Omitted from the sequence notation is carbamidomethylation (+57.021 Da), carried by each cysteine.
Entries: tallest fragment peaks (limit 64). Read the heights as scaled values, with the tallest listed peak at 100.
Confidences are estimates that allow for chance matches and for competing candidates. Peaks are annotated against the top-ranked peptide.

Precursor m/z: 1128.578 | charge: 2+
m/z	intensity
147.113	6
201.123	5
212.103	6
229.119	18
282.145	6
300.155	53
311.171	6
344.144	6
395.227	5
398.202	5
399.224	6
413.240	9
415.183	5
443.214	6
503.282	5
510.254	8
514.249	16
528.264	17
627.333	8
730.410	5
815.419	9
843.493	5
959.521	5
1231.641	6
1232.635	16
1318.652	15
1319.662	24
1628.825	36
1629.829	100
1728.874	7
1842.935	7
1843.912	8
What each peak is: y1 +K = 147.113 | y4 +ENI = 503.282 | y7 +GGL = 730.410 | y8 +I = 843.493 | y11 +WSD = 1231.641 | y12 +S = 1318.652 | y15 +PN[+0.9840]V = 1629.829 | y15²⁺ = 815.419 | y16 +V = 1728.874 | y17 +D = 1843.912 | b2 +EV = 229.119 | b3 +A = 300.155 | b4 +I = 413.240 | b5 +D = 528.264 | b6 +V = 627.333 | b3-H2O = 282.145 | b4-H2O = 395.227 | b5-H2O = 510.254 | a2 = 201.123 | internal VAID = 399.224 | y12 isotope = 1319.662
Assignment: EVAIDVPN[+0.9840]VSWSDIGGLENIK
Reliability: 70%
Alternative assignments: EVAIDVPNVSWSDIGGLENIK picked at isotope +1 15%
A deamidated peptide is hard to tell from a heavier isotope of the unmodified one.
Protein's organism: Mus musculus
Neutral mass: 2255.141 Da

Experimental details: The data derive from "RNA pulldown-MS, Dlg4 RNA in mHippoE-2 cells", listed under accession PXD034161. Organism of origin: Mus musculus. The sample: strain: mHippoE-2; material: hippocampal cell line lysate; extract: RNA pulldown, streptavidin-agarose, biotin elution. Digestion protease: trypsin. The instrument in this experiment was Q Exactive HF.